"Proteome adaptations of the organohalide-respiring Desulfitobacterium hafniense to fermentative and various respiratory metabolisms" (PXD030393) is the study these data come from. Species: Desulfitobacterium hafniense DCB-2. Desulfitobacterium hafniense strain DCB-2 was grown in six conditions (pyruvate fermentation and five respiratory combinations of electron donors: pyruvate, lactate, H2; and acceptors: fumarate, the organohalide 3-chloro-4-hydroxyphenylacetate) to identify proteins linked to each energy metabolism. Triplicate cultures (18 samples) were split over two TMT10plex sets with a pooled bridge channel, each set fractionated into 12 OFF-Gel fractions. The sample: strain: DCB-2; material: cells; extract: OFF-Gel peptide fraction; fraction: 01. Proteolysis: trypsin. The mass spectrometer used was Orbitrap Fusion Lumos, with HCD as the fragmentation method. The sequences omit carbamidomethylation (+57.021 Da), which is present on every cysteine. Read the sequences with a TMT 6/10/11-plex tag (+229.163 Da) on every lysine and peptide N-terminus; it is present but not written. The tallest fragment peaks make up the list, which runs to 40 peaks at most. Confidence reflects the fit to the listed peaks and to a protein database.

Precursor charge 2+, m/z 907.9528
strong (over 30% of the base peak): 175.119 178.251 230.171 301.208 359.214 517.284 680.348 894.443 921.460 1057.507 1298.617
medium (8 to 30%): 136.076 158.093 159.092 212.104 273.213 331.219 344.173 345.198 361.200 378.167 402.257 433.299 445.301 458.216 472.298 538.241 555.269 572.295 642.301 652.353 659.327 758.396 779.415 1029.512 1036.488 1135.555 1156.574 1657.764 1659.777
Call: ATDYVDYVSPNWR
Assignment confidence: 0.99
Modifications: only the fixed ones; Molecular formula: C80[13C]4H120N19[15N]O25; Precursor mass error: +4.0 ppm; Backbone bonds with an ion: 11 of 12; From protein: Glycoside hydrolase family 18 (Dhaf_4489, B8FWJ2); Position in protein: 369-381; Organism: Desulfitobacterium hafniense; Stretches of unproven order: P10-N11
Fragment matches: Y immonium = 136.076; y1-NH3 = 158.093; W immonium = 159.092; y1 = 175.119; int PN = 212.104; whole tag = 230.171; a1 = 273.213; b1 = 301.208; y2-NH3 = 344.173; y2 = 361.200; int DYV = 378.167; b2 = 402.257; y3-NH3 = 458.216; b3 = 517.284; y4-NH3 = 555.269; y4 = 572.295; y5-NH3 = 642.301; a4 = 652.353; y5 = 659.327; b4 = 680.348; y6 = 758.396; b5 = 779.415; b6 = 894.443; y7 = 921.460; a7 = 1029.512; y8 = 1036.488; b7 = 1057.507; y9 = 1135.555; b8 = 1156.574; y10 = 1298.617